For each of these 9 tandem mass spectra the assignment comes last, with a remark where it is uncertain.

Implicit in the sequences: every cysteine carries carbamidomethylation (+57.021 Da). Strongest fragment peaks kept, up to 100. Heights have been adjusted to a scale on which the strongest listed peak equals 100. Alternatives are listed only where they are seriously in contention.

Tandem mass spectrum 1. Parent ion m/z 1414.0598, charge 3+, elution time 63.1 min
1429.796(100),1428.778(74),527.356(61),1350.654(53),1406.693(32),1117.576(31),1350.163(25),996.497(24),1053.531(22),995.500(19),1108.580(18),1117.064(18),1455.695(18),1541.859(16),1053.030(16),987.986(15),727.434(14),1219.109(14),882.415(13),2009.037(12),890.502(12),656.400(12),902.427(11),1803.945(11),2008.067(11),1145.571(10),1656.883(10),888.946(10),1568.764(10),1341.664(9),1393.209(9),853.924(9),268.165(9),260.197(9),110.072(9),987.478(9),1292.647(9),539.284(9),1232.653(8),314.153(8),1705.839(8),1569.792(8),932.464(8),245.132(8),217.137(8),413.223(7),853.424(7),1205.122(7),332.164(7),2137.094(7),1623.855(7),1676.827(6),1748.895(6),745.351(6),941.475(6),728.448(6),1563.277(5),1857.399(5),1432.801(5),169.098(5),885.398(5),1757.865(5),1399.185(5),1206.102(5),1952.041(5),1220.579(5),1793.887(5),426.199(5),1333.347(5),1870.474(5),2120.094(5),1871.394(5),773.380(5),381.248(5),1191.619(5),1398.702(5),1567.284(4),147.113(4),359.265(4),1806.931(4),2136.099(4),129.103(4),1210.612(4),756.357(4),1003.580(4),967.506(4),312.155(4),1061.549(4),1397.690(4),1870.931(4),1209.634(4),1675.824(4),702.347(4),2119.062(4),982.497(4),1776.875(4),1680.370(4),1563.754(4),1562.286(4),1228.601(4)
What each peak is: 147.113 [y1 +K], 260.197 [y2 +L], 359.265 [y3 +V], 527.356 [y5 +PA], 656.400 [y6 +E], 727.434 [y7 +A], 890.502 [y8 +Y], 1003.580 [y9 +L], 1232.653 [y11 +DN], 1428.778 [y13 +PV], 1541.859 [y14 +I], 1656.883 [y15 +D], 1803.945 [y16 +F], 2008.067 [y18 +GF], 2136.099 [y19 +Q], 245.132 [b2 +ML], 332.164 [b3 +S], 745.351 [b8], 882.415 [b9 +H], 995.500 [b10 +I], 1108.580 [b11 +I], 1209.634 [b12 +T], 1455.695 [b14 +MD], 1568.764 [b15 +L], 1705.839 [b16 +H], 853.424 [b16 2+], 1776.875 [b17 +A], 888.946 [b17 2+], 932.464 [b18 2+ +S], 996.497 [b19 2+ +Q], 1053.030 [b20 2+ +I], 1117.064 [b21 2+ +Q], 1145.571 [b22 2+ +G], 1219.109 [b23 2+ +F], 1292.647 [b24 2+ +F], 1350.163 [b25 2+ +D], 1406.693 [b26 2+ +I], 1562.286 [b29 2+ +PVD], 1675.824 [b31 2+ +NL], 1857.399 [b34 2+ +YAE], 129.103 [y1-H2O], 967.506 [y17-NH3 2+], 2119.062 [y19-NH3], 314.153 [b3-H2O], 413.223 [b4-H2O], 1191.619 [b12-H2O], 987.478 [b19-H2O 2+], 987.986 [b19-NH3 2+], 1397.690 [b26-H2O 2+], 217.137 [a2], 169.098 [PA internal], 268.165 [PAV internal], 312.155 [PVD internal], 381.248 [PAVL internal], 426.199 [PVDN internal], 539.284 [PVDNL internal], 702.347 [PVDNLY internal], 110.072 [Imm-H], 853.924 [b16 2+ M+1], 1053.531 [b20 2+ M+1], 1117.576 [b21 2+ M+1], 1350.654 [b25 2+ M+1], 2137.094 [y19 M+1]
Interpretation: MLSVAGADHIITMDLHASQIQGFFDIPVDNLYAEPAVLK - very strong, 99%
Molecular formula: C192H299N47O57S2 | Matched intensity: 72% | Protein match: Ribose-phosphate pyrophosphokinase 1 (PRPS1, P60891) | Residues the ladder does not order: M1-L2, V4-D8, M13-D14, P27-V28, P35-A36

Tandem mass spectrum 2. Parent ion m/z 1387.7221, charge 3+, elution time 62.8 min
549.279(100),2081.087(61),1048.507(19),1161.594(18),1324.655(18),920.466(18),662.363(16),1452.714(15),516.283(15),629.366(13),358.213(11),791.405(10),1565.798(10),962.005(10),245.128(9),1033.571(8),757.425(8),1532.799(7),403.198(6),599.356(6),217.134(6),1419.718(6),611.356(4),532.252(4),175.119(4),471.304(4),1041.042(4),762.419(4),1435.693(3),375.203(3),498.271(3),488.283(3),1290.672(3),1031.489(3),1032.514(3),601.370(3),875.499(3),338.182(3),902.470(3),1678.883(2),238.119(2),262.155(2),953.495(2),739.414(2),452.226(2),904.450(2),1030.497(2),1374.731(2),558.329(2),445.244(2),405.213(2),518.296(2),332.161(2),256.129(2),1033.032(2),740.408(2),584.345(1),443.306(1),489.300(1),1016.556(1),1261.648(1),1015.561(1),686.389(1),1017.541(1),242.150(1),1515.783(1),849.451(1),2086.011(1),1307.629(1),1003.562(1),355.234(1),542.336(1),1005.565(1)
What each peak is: 175.119 [y1 +R], 338.182 [y2 +Y], 1290.672 [y21 2+], 791.405 [b13 2+], 532.252 [y4-H2O], 1031.489 [y8-H2O], 1307.629 [y10-H2O], 1435.693 [y11-H2O], 1032.514 [y17-H2O 2+], 1033.032 [y17-NH3 2+], 953.495 [b16-H2O 2+]
Interpretation: (+43.01)-HQKEIQGFFNIPVDNLRASPFLLQYIQEEIPDYR - weak, 60%; else anything else - weak, 40%

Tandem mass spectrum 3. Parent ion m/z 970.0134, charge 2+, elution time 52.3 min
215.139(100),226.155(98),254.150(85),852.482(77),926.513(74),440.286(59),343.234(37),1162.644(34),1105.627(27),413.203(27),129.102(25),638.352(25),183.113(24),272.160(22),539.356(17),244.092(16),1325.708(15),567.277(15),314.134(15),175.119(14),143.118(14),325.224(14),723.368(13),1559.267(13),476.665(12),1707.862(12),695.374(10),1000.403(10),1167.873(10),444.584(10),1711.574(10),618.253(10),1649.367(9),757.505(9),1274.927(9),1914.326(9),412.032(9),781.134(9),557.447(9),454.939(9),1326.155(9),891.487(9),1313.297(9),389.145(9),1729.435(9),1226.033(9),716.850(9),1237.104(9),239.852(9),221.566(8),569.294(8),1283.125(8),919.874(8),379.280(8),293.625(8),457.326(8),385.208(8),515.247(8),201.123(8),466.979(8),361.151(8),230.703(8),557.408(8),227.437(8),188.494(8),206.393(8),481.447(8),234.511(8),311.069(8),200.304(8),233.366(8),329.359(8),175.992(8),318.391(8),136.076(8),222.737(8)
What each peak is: 215.139 [y2 +PV], 343.234 [y3 +K], 440.286 [y4 +P], 539.356 [y5 +V], 852.482 [y8 +PTD], 1105.627 [y11 +PGV], 1162.644 [y12 +G], 1325.708 [y13 +Y], 201.123 [b2 +VT], 272.160 [b3 +A], 325.224 [y3-H2O], 183.113 [b2-H2O], 254.150 [b3-H2O], 1707.862 [b17-NH3], 314.134 [PTD internal], 413.203 [VPTD internal], 567.277 [PGVPTD internal], 638.352 [PTDVPK internal], 136.076 [Imm-Y]
Interpretation: VTAVNEYGPGVPTDVPKPV - very strong, 99%
Molecular formula: C88H139N21O28 | Matched intensity: 47% | Protein match: Titin (TTN, Q8WZ42) | Residues the ladder does not order: V1-T2, V4-E6, P9-V11, P12-D14, P18-V19

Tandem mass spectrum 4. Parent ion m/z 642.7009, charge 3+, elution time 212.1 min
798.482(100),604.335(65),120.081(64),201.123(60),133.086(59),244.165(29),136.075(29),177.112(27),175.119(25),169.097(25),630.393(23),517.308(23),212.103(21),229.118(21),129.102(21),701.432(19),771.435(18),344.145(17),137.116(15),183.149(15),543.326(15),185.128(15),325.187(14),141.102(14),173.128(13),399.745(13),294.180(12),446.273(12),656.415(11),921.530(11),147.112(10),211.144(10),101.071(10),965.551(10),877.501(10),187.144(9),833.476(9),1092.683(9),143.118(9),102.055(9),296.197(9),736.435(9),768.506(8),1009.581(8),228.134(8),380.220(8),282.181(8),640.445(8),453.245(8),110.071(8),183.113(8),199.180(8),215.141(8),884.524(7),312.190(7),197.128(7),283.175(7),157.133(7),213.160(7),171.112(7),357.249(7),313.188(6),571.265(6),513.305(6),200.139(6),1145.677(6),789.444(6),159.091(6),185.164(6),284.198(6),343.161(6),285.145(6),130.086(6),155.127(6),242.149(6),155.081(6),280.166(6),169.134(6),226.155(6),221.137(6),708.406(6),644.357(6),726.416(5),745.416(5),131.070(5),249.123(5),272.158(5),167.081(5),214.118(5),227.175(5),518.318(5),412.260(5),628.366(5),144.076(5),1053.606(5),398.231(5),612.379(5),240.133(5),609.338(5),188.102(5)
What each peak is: 175.119 [y1 +R], 446.273 [y4 +SAI], 517.308 [y5 +A], 630.393 [y6 +I], 701.432 [y7 +A], 798.482 [y8 +P], 399.745 [y8 2+], 1145.677 [y11 +TFV], 229.118 [b2 +DL], 344.145 [b3 +D], 612.379 [y6-H2O], 726.416 [y14-H2O 2+], 201.123 [a2], 272.158 [IAS internal], 282.181 [PAI internal], 294.180 [PLT-H2O internal], 312.190 [PLT internal], 325.187 [LNP internal], 343.161 [DLN internal], 120.081 [Imm-F]
Interpretation: DLDLNPLTFVPAIASAIR - very strong, 99%
Molecular formula: C88H144N22O26 | Matched intensity: 35% | Protein match: SWI/SNF-related matrix-associated actin-dependent regulator of chromatin subfamily B member 1 (SMARCB1, Q12824) | Residues the ladder does not order: D1-L2, L4-L7, T8-V10, S15-I17

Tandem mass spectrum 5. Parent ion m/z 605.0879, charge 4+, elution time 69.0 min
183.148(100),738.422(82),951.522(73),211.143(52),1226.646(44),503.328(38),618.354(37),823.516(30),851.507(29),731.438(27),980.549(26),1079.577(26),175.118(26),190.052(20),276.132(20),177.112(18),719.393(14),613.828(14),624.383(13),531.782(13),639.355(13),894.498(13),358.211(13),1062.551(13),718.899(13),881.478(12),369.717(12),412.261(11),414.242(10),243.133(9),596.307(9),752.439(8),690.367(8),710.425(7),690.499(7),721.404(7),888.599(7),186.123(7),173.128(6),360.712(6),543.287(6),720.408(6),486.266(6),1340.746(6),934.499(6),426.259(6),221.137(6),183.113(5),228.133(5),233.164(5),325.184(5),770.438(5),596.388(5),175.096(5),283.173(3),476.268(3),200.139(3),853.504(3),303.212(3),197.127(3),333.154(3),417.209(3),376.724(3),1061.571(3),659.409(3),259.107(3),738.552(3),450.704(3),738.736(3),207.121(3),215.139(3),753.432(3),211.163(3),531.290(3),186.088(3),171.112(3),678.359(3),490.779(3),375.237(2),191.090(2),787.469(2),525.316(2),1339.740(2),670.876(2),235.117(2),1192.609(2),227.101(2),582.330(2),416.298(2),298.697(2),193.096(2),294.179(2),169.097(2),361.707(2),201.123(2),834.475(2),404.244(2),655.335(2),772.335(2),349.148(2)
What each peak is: 175.118 [y1 +R], 303.212 [y2 +K], 416.298 [y3 +L], 503.328 [y4 +S], 618.354 [y5 +D], 731.438 [y6 +I], 894.498 [y7 +Y], 951.522 [y8 +G], 476.268 [y8 2+], 1079.577 [y9 +Q], 1226.646 [y10 +F], 613.828 [y10 2+], 1339.740 [y11 +I], 718.899 [y12 2+ +P], 720.408 [y18 3+], 414.242 [b4], 624.383 [b6 +PI], 738.422 [b7 +N], 369.717 [b7 2+], 851.507 [b8 +L], 426.259 [b8 2+], 980.549 [b9 +E], 490.779 [b9 2+], 200.139 [y3-NH3 2+], 934.499 [y8-NH3], 1061.571 [y9-H2O], 1062.551 [y9-NH3], 531.290 [y9-H2O 2+], 531.782 [y9-NH3 2+], 721.404 [b7-NH3], 360.712 [b7-H2O 2+], 834.475 [b8-NH3], 596.388 [a6], 710.425 [a7], 823.516 [a8], 173.128 [SL-CO internal], 183.113 [SL-H2O internal], 183.148 [PI-CO internal], 186.088 [QG internal], 201.123 [SL internal], 211.143 [PI internal], 215.139 [LE-CO internal], 227.101 [EP internal], 228.133 [IN internal], 243.133 [LE internal], 276.132 [FQ internal], 325.184 [PIN internal], 333.154 [FQG internal], 349.148 [QGY internal], 358.211 [PIF internal], 486.266 [PIFQ internal], 543.287 [PIFQG internal], 1340.746 [y11 M+1]
Interpretation: VGTRPINLEPIFQGYIDSLKR isolated at M+1 - strong, 90%
Molecular formula: C110H178N30O31 | Matched intensity: 79% | Protein match: Keratin, type II cytoskeletal 2 epidermal (KRT2, P35908) | Residues the ladder does not order: V1-T3, P5-I6

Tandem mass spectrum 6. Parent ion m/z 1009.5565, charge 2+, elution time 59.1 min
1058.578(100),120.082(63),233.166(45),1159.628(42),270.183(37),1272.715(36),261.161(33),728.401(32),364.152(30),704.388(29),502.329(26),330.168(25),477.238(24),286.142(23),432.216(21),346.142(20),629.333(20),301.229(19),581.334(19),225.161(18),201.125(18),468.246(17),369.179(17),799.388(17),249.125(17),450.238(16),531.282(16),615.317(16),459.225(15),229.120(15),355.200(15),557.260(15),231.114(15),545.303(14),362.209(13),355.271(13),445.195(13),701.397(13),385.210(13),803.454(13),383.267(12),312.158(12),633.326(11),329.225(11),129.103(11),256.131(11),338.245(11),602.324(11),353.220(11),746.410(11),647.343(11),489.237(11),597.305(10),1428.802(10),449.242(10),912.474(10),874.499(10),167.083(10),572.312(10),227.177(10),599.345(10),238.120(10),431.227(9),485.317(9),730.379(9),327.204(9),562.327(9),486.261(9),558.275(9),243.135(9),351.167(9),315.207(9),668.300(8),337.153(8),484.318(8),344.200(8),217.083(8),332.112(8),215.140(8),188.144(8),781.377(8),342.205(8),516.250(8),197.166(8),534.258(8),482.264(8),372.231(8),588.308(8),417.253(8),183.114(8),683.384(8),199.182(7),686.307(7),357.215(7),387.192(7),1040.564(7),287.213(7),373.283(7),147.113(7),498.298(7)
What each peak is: 147.113 [y1 +K], 373.283 [y3 +LI], 502.329 [y4 +E], 704.388 [y6 +SD], 803.454 [y7 +V], 874.499 [y8 +A], 1058.578 [y10 +PS], 1159.628 [y11 +T], 1272.715 [y12 +L], 1428.802 [y14 +GV], 261.161 [b2 +LF], 362.209 [b3 +T], 477.238 [b4 +D], 647.343 [b6 +LG], 746.410 [b7 +V], 129.103 [y1-H2O], 355.271 [y3-H2O], 484.318 [y4-H2O], 599.345 [y5-H2O], 1040.564 [y10-H2O], 344.200 [b3-H2O], 459.225 [b4-H2O], 572.312 [b5-H2O], 629.333 [b6-H2O], 728.401 [b7-H2O], 233.166 [a2], 449.242 [a4], 238.120 [PSA-H2O internal], 256.131 [PSA internal], 270.183 [LGV internal], 286.142 [DLG internal], 312.158 [TDL-H2O internal], 330.168 [TDL internal], 332.112 [SDE internal], 346.142 [FTD-H2O internal], 355.200 [PSAV internal], 364.152 [FTD internal], 383.267 [LGVL internal], 385.210 [DLGV internal], 387.192 [TDLG internal], 445.195 [SDEL internal], 557.260 [PSAVSD internal], 120.082 [Imm-F]
Interpretation: LFTDLGVLTPSAVSDELIK - strong, 90%
Molecular formula: C92H152N20O30 | Matched intensity: 58% | Protein match: Translation initiation factor eIF2B subunit alpha (EIF2B1, Q14232) | Residues the ladder does not order: L1-F2, P10-S11, S14-D15

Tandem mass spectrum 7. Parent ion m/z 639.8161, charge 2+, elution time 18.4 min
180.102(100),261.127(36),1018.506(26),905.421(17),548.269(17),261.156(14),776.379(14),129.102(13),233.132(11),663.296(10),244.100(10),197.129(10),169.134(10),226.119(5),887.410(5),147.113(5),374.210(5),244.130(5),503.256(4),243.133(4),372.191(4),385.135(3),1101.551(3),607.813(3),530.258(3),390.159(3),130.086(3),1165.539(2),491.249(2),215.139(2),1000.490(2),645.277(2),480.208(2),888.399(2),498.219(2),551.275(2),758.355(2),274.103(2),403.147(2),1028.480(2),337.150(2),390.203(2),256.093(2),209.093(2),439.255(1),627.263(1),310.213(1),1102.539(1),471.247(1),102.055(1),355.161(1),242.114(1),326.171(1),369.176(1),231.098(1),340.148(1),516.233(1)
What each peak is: 147.113 [y1 +K], 261.156 [y2 +N], 491.249 [y4 +TE], 548.269 [y5 +G], 663.296 [y6 +D], 776.379 [y7 +L], 905.421 [y8 +E], 1018.506 [y9 +L], 1165.539 [y10 +M(+15.99)], 261.127 [b2 +LM(+15.99)], 374.210 [b3 +L], 503.256 [b4 +E], 129.102 [y1-H2O], 130.086 [y1-NH3], 244.130 [y2-NH3], 372.191 [y3-H2O], 530.258 [y5-H2O], 887.410 [y8-H2O], 888.399 [y8-NH3], 1000.490 [y9-H2O], 197.129 [b2-CH4SO], 310.213 [b3-CH4SO], 439.255 [b4-CH4SO], 233.132 [a2], 607.813 [p-CH4SO 2+], 215.139 [LE-CO internal], 231.098 [TE internal], 243.133 [LE internal], 256.093 [DGT-H2O internal], 274.103 [DGT internal], 403.147 [DGTE internal], 471.247 [LELD internal], 102.055 [Imm-E]
Interpretation: LM(+15.99)LELDGTENK - very strong, 99%
Molecular formula: C53H91N13O21S | Matched intensity: 59% | Protein match: Gamma-enolase (ENO2, P09104) | Residues the ladder does not order: T8-E9

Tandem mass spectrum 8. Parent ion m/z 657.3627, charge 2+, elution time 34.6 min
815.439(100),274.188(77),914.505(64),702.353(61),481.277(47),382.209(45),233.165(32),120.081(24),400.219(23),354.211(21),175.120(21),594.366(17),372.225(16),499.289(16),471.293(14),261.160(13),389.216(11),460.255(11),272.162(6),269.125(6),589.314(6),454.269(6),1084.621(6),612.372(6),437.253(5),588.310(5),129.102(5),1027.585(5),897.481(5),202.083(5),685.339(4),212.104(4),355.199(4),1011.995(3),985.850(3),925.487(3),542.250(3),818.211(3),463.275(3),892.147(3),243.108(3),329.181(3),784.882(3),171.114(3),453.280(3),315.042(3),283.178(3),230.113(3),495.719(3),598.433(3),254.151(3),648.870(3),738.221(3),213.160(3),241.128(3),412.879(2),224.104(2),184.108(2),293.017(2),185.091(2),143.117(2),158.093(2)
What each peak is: 175.120 [y1 +R], 274.188 [y2 +V], 389.216 [y3 +D], 460.255 [y4 +A], 588.310 [y5 +Q], 702.353 [y6 +N], 815.439 [y7 +I], 914.505 [y8 +V], 1027.585 [y9 +L], 1084.621 [y10 +G], 230.113 [b3 +AGT], 400.219 [b5 +GL], 499.289 [b6 +V], 612.372 [b7 +I], 158.093 [y1-NH3], 897.481 [y8-NH3], 212.104 [b3-H2O], 269.125 [b4-H2O], 382.209 [b5-H2O], 481.277 [b6-H2O], 594.366 [b7-H2O], 372.225 [a5], 471.293 [a6], 143.117 [GL-CO internal], 171.114 [GL internal], 213.160 [LV internal], 243.108 [NQ internal], 254.151 [TGL-H2O internal], 272.162 [TGL internal], 329.181 [GTGL internal]
Interpretation: AGTGLVINQADVR - very strong, 99%
Molecular formula: C55H96N18O19 | Matched intensity: 76% | Protein match: Inactive phospholipase D5 (PLD5, Q8N7P1) | Residues the ladder does not order: A1-T3

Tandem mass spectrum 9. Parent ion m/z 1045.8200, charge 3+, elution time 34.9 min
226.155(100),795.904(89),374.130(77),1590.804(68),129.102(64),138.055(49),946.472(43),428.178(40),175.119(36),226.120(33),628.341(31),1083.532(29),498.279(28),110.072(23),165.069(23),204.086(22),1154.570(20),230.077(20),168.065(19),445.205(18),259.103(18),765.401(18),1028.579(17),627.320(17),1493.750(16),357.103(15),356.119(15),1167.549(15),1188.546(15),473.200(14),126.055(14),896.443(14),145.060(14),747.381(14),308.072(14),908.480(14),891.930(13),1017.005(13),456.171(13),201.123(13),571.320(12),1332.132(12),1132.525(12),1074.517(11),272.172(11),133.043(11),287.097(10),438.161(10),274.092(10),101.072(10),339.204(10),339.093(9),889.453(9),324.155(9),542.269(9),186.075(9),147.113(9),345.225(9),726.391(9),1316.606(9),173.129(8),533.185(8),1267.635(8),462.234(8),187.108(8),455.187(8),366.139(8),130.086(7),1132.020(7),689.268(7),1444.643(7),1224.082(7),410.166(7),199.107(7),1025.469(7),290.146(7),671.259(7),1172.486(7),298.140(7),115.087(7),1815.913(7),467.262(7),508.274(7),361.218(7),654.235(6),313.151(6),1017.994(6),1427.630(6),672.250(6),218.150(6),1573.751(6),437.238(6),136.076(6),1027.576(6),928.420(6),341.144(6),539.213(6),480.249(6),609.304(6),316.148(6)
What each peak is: 175.119 [y1 +R], 361.218 [y3 +SV], 498.279 [y4 +H], 627.320 [y5 +E], 726.391 [y6 +V], 889.453 [y7 +Y], 946.472 [y8 +G], 1083.532 [y9 +H], 542.269 [y9 2+], 1154.570 [y10 +A], 1493.750 [y13 +PEI], 747.381 [y13 2+], 1590.804 [y14 +P], 795.904 [y14 2+], 908.480 [y16 2+ +PK], 1017.005 [y18 2+ +GC], 1074.517 [y19 2+ +D], 1167.549 [y21 2+ +AD], 1224.082 [y22 2+ +I], 1332.132 [y24 2+ +TD], 145.060 [b2 +SG], 259.103 [b3 +N], 374.130 [b4 +D], 473.200 [b5 +V], 689.268 [b7 +TD], 609.304 [y5-H2O], 356.119 [b4-H2O], 357.103 [b4-NH3], 455.187 [b5-H2O], 456.171 [b5-NH3], 671.259 [b7-H2O], 672.250 [b7-NH3], 445.205 [a5], 173.129 [VT-CO internal], 187.108 [SV internal], 201.123 [VT internal], 226.155 [PK internal], 230.077 [ND internal], 287.097 [GND internal], 298.140 [DVT-H2O internal], 316.148 [DVT internal], 324.155 [PPE internal], 437.238 [PPEI internal], 508.274 [PPEIA internal], 110.072 [Imm-H], 133.043 [Imm-C(cam)], 136.076 [Imm-Y]
Interpretation: SGNDVTDIADDGCPKPPEIAHGYVEHSVR - very strong, 99%
Molecular formula: C132H203N39O48S | Matched intensity: 57% | Protein match: Haptoglobin (HP, P00738) | Residues the ladder does not order: S1-G2, T6-D7, A9-D10, G12-C13, P14-K15, P17-I19, S27-V28

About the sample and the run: Origin (species): Homo sapiens. Fragmentation type: HCD.